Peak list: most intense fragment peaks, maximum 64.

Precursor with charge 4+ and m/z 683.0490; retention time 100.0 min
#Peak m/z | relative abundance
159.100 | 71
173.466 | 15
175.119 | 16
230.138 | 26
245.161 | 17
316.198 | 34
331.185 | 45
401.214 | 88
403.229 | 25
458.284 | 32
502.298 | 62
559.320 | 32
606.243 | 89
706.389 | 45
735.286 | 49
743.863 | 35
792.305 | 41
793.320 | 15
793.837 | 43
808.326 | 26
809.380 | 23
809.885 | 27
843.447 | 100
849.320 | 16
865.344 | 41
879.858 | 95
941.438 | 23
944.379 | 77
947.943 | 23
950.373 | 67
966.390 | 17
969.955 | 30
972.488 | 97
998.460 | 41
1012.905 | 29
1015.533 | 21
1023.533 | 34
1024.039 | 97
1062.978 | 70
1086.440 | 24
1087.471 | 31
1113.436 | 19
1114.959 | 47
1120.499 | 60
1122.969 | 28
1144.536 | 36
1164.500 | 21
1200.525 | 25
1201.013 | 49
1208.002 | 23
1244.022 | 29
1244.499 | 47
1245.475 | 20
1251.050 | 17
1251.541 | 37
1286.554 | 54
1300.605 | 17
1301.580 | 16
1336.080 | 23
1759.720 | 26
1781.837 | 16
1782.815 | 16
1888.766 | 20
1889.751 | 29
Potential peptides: {"NIASVGFHEDGRWMYTGGEDC[+57.0215]TAR": "99%"}
Modifications: carbamidomethylation on C21
Mass error: -3.3 ppm
Backbone bonds with an ion: 20 of 23
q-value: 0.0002
Species: Mus musculus
Neutral mass: 2728.167 Da
Order not fixed by the main ion series: N1-I2, D10-G11, R12-W13
Peaks accounted for: {"159.100": "z1", "175.119": "y1", "230.138": "z2", "245.161": "c2", "316.198": "c3", "331.185": "z3", "403.229": "c4", "502.298": "c5", "559.320": "c6", "606.243": "z5", "706.389": "c7", "735.286": "z6", "743.863": "c13^2", "792.305": "z7", "793.320": "z7+1", "793.837": "z13^2", "808.326": "y7", "809.380": "c14^2", "809.885": "c14^2 isotope", "843.447": "c8", "849.320": "z8", "865.344": "y8", "879.858": "z15^2", "941.438": "c16^2", "944.379": "z16^2", "950.373": "z9", "966.390": "y9", "969.955": "c17^2", "972.488": "c9", "998.460": "c18^2", "1012.905": "z17^2", "1062.978": "c19^2", "1086.440": "z18^2", "1113.436": "z10", "1114.959": "z19^2", "1120.499": "c20^2", "1144.536": "c11", "1164.500": "z20^2", "1200.525": "c21^2", "1208.002": "z21^2", "1251.050": "c22^2", "1251.541": "c22^2 isotope", "1286.554": "c23^2", "1759.720": "z15+1", "1888.766": "z16+1"}

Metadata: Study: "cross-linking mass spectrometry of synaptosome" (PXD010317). Sample: Mus musculus. Experimental condition: run type: fraction series; strain: C57BL/6; material: hippocampus; extract: synaptosome fraction; treatment: DSSO cross-linking; fraction: SCX fraction 19. Cleaved with trypsin. Mass spectrometer: LTQ Orbitrap Elite. Fragmentation method: ETD.